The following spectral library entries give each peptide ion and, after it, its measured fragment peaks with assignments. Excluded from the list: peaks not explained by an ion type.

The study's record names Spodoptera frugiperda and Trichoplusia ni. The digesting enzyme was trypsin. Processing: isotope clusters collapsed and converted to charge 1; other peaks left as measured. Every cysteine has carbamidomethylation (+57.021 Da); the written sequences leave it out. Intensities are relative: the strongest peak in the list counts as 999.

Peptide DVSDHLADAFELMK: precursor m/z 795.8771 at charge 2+
• 110.072 <982> imm H
• 120.081 <877> imm F
• 129.102 <677> y1-H2O
• 130.086 <613> y1-NH3
• 147.113 <999> y1
• 187.108 <843> a2
• 215.103 <293> b2
• 215.137 <87> EL-CO internal
• 219.113 <81> AF internal
• 223.155 <130> HL-CO internal
• 225.098 <91> DH-CO internal
• 243.134 <91> EL internal
• 249.123 <100> FE-CO internal
• 251.150 <198> HL internal
• 253.093 <162> DH internal
• 260.142 <120> y2-H2O
• 277.119 <175> FE internal
• 278.153 <857> y2
• 322.115 <103> SDH-H2O internal
• 340.125 <279> SDH internal
• 348.157 <106> AFE internal
• 391.238 <351> y3
• 437.213 <81> DHLA internal
• 453.210 <84> SDHL internal
• 520.281 <127> y4
• 526.227 <469> a5
• 554.220 <618> b5
• 639.308 <183> a6
• 667.302 <435> b6
• 835.356 <83> b8-H2O
• 853.375 <515> b8
• 906.398 <93> b9-H2O
• 1037.534 <391> y9
• 1043.479 <99> a10
• 1071.473 <406> b10
• 1174.592 <386> y10
• 1200.517 <810> b11
• 1313.601 <180> b12
• 1376.656 <227> y12
• 1590.740 <203> precursor
Match probability: 99%

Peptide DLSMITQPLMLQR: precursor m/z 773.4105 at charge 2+
• 158.092 <41> y1-NH3
• 175.119 <330> y1
• 183.149 <99> PL-CO internal
• 187.144 <50> IT-CO internal
• 191.084 <87> SM-CO internal
• 197.128 <42> IT-H2O internal
• 201.123 <533> a2
• 211.144 <127> PL internal
• 215.139 <111> IT internal
• 219.080 <136> SM internal
• 226.118 <185> QP internal
• 229.118 <341> b2
• 298.140 <735> b3-H2O
• 303.177 <78> y2
• 316.150 <495> b3
• 332.163 <43> LSM internal
• 342.185 <68> PLM internal
• 416.261 <109> y3
• 429.179 <234> b4-H2O
• 447.189 <92> b4
• 547.303 <74> y4
• 740.418 <93> y6-NH3
• 757.439 <999> y6
• 868.473 <110> y7-NH3
• 885.497 <220> y7
• 986.544 <982> y8
• 1099.628 <331> y9
• 1230.670 <78> y10
• 1317.705 <75> y11
Match probability: 99%

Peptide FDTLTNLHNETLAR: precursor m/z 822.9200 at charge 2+
• 110.072 <508> imm H
• 120.081 <999> imm F
• 158.093 <141> y1-NH3
• 175.119 <717> y1
• 235.107 <213> a2
• 263.102 <588> b2
• 346.140 <263> b3-H2O
• 364.150 <434> b3
• 442.279 <187> y4-H2O
• 703.372 <452> y6
• 840.433 <659> y7
• 953.518 <286> y8
• 1067.560 <397> y9
• 1168.608 <731> y10
Match probability: 99%

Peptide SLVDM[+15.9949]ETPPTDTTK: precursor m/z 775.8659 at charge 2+
• 129.102 <216> y1-H2O
• 130.086 <59> y1-NH3
• 147.113 <119> y1
• 173.128 <540> a2
• 199.107 <40> TP internal
• 201.123 <533> b2
• 248.160 <43> y2
• 263.069 <158> DM[+15.9949] internal
• 277.085 <89> M[+15.9949]E internal
• 300.192 <41> b3
• 349.208 <80> y3
• 362.137 <60> VDM[+15.9949] internal
• 378.132 <42> M[+15.9949]ET internal
• 392.112 <80> DM[+15.9949]E internal
• 411.188 <145> PPTD internal
• 464.235 <51> y4
• 493.157 <44> DM[+15.9949]ET internal
• 512.232 <115> PPTDT internal
• 662.334 <143> y6
• 741.377 <126> y7-H2O
• 759.387 <999> y7
• 860.434 <194> y8
• 971.466 <51> y9-H2O
• 989.477 <73> y9
• 1072.515 <46> y10-CH4SO
• 1187.543 <86> y11-CH4SO
• 1251.537 <51> y11
Match probability: 99%